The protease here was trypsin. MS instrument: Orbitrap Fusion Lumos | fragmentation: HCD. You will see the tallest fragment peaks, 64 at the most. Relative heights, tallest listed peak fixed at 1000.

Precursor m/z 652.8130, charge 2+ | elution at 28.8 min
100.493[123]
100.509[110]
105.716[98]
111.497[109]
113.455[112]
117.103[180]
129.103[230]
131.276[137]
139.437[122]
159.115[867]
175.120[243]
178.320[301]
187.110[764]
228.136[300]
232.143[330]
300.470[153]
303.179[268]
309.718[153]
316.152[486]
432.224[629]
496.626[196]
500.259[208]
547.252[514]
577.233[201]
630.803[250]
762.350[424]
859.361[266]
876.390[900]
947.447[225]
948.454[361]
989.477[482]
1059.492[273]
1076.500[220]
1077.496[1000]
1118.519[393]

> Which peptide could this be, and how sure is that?
* SVEINNTDAEGR: 99%

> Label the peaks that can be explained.
y1 (175.120), y2 (232.143), y4 (432.224), y5 (547.252), y7 (762.350), y8 (876.390), y9 (989.477), y10 (1118.519), b2 (187.110), b3 (316.152), y8-NH3 (859.361), a2 (159.115), internal-IN (228.136)

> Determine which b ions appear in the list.
b2 and b3.